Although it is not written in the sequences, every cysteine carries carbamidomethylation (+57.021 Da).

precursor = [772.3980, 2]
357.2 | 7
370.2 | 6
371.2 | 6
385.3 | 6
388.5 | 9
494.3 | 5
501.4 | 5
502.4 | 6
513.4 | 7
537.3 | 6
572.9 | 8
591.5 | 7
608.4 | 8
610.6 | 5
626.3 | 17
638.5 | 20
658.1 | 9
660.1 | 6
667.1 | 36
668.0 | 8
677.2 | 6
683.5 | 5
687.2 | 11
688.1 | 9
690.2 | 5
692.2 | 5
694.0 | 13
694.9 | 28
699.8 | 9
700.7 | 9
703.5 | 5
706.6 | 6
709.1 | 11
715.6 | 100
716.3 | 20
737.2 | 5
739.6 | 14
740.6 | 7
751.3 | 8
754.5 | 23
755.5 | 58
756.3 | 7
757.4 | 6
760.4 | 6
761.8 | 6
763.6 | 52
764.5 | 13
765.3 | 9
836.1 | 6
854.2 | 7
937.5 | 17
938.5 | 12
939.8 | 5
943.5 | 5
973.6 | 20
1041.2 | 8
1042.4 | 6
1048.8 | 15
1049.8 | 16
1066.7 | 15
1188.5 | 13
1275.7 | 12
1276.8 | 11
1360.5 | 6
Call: NPGPIQYSGQGANLK
Match probability: 0.90
PTMs: none
Calculated mass: 1542.7791 Da
Explained intensity: 35%
Bonds covered: 6 of 14
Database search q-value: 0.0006
Order taken from the database: P4-Q6, Y7-S8, G9-Q10, G11-K15
Matched peaks: y5 (502.4) | y7 (687.2) | y9 (937.5) | y12 (1275.7) | y12 2+ (638.5) | y13 2+ (667.1) | y14 2+ (715.6) | y3-NH3 (357.2) | prec-H2O 2+ (763.6) | y9 13C (938.5) | y12 13C (1276.8)

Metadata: This one is from Ceratopteris richardii. Conditions of this sample: run type: fraction series; material: frond extract; extract: native extract, size exclusion chromatography. The enzyme used for digestion was trypsin. Data were collected on Orbitrap Fusion. Fragment masses are of low resolution, good to about 0.5 m/z.